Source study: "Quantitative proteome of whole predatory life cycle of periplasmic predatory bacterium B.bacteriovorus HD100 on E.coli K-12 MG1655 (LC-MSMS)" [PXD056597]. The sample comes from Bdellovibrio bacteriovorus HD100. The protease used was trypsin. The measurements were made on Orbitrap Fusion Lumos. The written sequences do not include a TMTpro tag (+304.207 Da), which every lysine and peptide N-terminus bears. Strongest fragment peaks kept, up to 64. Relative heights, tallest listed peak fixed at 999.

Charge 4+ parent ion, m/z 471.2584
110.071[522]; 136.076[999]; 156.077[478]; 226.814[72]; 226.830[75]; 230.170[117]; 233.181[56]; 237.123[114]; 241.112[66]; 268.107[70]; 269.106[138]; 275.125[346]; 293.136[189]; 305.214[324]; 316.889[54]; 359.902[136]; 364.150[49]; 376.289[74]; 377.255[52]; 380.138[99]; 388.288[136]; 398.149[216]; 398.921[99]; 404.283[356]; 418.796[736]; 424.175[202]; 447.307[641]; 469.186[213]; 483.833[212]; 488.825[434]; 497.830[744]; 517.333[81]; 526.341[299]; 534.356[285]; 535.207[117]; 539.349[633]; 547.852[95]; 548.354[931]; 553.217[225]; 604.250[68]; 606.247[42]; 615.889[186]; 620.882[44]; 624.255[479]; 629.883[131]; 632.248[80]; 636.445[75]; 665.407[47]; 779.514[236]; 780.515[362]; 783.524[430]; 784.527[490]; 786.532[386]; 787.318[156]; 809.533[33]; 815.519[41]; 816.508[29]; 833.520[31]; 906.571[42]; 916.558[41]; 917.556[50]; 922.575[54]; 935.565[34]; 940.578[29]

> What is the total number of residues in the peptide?
It contains 11 residues.

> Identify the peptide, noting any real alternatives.
VKGTTYAEMHH
Posterior probability: 99%

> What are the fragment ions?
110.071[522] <immonium H>; 136.076[999] <immonium Y>; 156.077[478] <y1>; 226.814[72] <?>; 226.830[75] <?>; 230.170[117] <?>; 233.181[56] <?>; 237.123[114] <?>; 241.112[66] <internal-MH-CO>; 268.107[70] <y4-H2O(2+)>; 269.106[138] <internal-MH>; 275.125[346] <y2-H2O>; 293.136[189] <y2>; 305.214[324] <intact tag>; 316.889[54] <?>; 359.902[136] <?>; 364.150[49] <internal-YAE>; 376.289[74] <a1>; 377.255[52] <?>; 380.138[99] <internal-EMH-H2O>; 388.288[136] <?>; 398.149[216] <internal-EMH>; 398.921[99] <?>; 404.283[356] <b1>; 418.796[736] <b2(2+)>; 424.175[202] <y3>; 447.307[641] <b3(2+)>; 469.186[213] <internal-AEMH>; 483.833[212] <?>; 488.825[434] <b4-H2O(2+)>; 497.830[744] <b4(2+)>; 517.333[81] <?>; 526.341[299] <?>; 534.356[285] <?>; 535.207[117] <y4-H2O>; 539.349[633] <b5-H2O(2+)>; 547.852[95] <?>; 548.354[931] <b5(2+)>; 553.217[225] <y4>; 604.250[68] <?>; 606.247[42] <y5-H2O>; 615.889[186] <?>; 620.882[44] <b6-H2O(2+)>; 624.255[479] <y5>; 629.883[131] <b6(2+)>; 632.248[80] <?>; 636.445[75] <?>; 665.407[47] <b7(2+)>; 779.514[236] <?>; 780.515[362] <?>; 783.524[430] <?>; 784.527[490] <?>; 786.532[386] <?>; 787.318[156] <y6>; 809.533[33] <?>; 815.519[41] <?>; 816.508[29] <?>; 833.520[31] <?>; 906.571[42] <?>; 916.558[41] <?>; 917.556[50] <?>; 922.575[54] <?>; 935.565[34] <?>; 940.578[29] <?>

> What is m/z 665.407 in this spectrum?
m/z 665.407: b7(2+), the first 7 residues (VKGTTYA), charge 2+.

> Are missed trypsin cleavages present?
Yes, 1; the enzyme did not cut after K2.

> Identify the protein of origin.
NADH-quinone oxidoreductase subunit F (nuoF, Q6MIR7), residues 420 to 430.

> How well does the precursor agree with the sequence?
-1.0 ppm, based on a calculated m/z of 471.2589.